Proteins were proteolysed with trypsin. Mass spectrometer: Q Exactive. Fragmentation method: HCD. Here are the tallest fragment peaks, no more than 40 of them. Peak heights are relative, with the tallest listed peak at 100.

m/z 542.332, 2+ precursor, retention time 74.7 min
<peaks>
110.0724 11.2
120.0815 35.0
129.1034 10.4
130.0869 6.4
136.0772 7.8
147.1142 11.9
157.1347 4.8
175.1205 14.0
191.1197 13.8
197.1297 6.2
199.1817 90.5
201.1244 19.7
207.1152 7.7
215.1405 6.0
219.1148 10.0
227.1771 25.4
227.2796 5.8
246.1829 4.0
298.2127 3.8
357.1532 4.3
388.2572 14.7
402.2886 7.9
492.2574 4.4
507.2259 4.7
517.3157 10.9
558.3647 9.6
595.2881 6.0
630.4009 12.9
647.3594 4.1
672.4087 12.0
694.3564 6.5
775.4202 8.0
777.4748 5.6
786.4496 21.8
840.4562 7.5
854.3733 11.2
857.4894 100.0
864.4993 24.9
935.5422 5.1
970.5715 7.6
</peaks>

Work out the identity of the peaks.
147.1142 y1 +K, 246.1829 y2 +V, 388.2572 y4 +AA, 558.3647 y6 +GI, 672.4087 y7 +N, 786.4496 y8 +N, 857.4894 y9 +A, 970.5715 y10 +I, 227.1771 b2 +LI, 298.2127 b3 +A, 129.1034 y1-H2O, 130.0869 y1-NH3, 840.4562 y9-NH3, 199.1817 a2, 357.1532 int. ANNG

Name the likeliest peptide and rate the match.
LIANNGIAAVK (confidence 0.99)

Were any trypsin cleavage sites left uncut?
The peptide contains none.